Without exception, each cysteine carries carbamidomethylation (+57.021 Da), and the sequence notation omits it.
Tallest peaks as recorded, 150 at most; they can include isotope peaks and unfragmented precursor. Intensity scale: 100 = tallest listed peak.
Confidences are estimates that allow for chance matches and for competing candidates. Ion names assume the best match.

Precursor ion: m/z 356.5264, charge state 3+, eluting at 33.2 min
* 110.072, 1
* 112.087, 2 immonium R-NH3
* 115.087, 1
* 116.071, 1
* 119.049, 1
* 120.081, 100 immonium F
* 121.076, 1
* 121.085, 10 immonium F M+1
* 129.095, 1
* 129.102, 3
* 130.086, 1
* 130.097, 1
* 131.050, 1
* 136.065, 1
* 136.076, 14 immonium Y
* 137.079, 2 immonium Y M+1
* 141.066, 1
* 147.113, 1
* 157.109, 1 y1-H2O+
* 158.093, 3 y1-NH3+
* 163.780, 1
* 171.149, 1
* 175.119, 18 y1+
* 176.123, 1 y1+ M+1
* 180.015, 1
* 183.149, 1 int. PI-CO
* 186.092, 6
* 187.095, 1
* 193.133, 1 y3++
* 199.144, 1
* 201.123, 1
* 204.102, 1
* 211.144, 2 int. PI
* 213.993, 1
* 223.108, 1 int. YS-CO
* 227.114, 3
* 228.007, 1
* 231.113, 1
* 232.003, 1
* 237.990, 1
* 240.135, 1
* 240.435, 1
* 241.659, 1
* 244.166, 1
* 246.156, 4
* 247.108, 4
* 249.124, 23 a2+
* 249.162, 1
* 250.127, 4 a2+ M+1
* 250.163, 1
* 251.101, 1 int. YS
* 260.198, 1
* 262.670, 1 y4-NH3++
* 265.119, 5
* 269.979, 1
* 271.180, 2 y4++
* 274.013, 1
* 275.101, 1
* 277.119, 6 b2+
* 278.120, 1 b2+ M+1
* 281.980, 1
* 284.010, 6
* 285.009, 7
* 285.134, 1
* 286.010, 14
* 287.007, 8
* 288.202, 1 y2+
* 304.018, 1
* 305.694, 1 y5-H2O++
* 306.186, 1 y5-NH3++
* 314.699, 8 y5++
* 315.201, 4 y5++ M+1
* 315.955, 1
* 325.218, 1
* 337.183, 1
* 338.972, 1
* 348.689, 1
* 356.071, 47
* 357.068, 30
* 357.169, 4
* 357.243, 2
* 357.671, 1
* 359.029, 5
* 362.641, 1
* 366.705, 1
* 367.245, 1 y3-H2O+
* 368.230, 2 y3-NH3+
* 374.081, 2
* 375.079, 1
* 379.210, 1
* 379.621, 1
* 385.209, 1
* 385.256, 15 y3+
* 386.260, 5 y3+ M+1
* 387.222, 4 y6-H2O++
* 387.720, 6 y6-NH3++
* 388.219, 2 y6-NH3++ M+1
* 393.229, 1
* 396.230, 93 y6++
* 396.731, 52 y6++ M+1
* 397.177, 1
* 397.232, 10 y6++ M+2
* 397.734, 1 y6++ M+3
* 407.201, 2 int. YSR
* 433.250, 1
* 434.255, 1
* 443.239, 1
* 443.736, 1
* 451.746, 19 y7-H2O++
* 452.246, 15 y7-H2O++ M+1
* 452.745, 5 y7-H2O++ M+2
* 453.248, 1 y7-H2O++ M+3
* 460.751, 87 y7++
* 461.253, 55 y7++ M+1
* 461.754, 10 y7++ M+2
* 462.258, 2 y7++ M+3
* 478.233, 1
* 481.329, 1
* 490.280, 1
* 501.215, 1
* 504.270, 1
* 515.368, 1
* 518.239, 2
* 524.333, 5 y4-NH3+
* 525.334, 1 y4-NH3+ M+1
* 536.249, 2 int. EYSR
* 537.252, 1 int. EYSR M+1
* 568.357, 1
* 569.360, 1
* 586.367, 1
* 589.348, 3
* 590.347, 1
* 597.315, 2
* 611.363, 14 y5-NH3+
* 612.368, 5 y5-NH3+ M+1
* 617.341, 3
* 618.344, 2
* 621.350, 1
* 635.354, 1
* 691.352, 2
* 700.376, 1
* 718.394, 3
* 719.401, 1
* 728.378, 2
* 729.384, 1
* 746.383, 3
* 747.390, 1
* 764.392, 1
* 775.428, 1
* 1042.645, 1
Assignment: FEYSRPIR (prob. 0.99)
Mods: none
Calculated mass: 1066.5560 Da
Mass error: +1.3 ppm
Cleavages seen: 7 of 7
Order taken from the database: none

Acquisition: The sample is from Homo sapiens. The protease here was trypsin. Dissociation method: HCD.